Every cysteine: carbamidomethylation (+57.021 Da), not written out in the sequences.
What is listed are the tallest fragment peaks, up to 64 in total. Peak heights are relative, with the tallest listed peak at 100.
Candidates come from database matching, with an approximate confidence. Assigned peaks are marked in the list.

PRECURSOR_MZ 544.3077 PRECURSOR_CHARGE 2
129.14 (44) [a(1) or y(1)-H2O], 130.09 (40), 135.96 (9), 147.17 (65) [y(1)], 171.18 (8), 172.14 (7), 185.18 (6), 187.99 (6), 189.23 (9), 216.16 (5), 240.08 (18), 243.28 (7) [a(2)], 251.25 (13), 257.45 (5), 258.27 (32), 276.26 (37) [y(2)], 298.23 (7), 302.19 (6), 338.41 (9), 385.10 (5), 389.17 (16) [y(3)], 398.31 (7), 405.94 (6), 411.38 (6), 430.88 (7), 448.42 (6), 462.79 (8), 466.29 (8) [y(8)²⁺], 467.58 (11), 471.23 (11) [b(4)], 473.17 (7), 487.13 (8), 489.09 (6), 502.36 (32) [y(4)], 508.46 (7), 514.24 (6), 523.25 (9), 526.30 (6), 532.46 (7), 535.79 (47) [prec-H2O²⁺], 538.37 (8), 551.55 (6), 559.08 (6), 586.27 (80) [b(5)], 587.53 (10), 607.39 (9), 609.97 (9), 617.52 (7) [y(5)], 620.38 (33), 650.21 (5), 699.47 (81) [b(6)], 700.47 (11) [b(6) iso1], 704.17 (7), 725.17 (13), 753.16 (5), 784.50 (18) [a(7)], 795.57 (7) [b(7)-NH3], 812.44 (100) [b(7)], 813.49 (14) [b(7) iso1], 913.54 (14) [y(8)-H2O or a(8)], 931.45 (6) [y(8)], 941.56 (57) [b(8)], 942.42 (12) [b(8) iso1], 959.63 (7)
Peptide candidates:
* RNLSDLLEK - 99%
Elemental formula: C46H82N14O16
Theoretical neutral mass: 1086.6033 Da
Mass error: -2.3 ppm
Share of listed intensity explained: 62%
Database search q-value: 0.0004
Organism: Homo sapiens
Measured neutral mass: 1086.601 Da

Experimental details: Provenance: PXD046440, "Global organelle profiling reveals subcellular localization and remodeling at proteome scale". Species in the dataset: Homo sapiens and Human coronavirus OC43. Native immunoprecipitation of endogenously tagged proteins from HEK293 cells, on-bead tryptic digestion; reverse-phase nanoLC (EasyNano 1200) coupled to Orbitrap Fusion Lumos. Experimental condition: strain: HEK293; material: cells. The protease used was trypsin. The instrument in this experiment was Orbitrap Fusion Lumos; ions were fragmented by HCD. The fragment scans are low resolution (about ±0.5 m/z).